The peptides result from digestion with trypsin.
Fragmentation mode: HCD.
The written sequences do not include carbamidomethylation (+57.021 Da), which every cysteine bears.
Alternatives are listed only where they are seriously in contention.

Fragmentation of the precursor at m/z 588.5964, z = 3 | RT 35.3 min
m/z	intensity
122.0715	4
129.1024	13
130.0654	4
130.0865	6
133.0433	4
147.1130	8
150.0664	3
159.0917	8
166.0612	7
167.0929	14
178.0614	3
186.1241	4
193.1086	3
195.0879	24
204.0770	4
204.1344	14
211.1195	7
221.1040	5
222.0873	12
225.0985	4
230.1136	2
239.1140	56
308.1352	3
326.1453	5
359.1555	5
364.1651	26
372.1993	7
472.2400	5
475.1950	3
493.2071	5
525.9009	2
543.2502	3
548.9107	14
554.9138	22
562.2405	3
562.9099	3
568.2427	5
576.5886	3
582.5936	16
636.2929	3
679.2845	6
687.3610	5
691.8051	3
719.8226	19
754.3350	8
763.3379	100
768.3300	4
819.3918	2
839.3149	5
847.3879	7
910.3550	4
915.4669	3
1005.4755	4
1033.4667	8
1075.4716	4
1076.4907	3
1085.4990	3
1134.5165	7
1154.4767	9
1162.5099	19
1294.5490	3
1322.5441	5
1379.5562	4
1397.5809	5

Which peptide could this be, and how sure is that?
1. THSGARPFACWECGK, probability 99%

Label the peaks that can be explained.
{"147.1130": "y1+", "204.1344": "y2+", "364.1651": "y3+", "493.2071": "y4+", "679.2845": "y5+", "839.3149": "y6+", "910.3550": "y7+", "1154.4767": "y9+", "719.8226": "y12++", "763.3379": "y13++", "554.9138": "y14+++", "239.1140": "b2+", "326.1453": "b3+", "1085.4990": "b10+", "543.2502": "b10++", "636.2929": "b11++", "129.1024": "y1-H2O+", "130.0865": "y1-NH3+", "186.1241": "y2-H2O+", "475.1950": "y4-H2O+", "754.3350": "y13-H2O++", "221.1040": "b2-H2O+", "308.1352": "b3-H2O+", "691.8051": "b12-H2O++", "211.1195": "a2+", "582.5936": "prec-H2O+++", "225.0985": "int(HS)", "372.1993": "int(SGAR)", "133.0433": "Imm-C(cam)", "159.0917": "Imm-W"}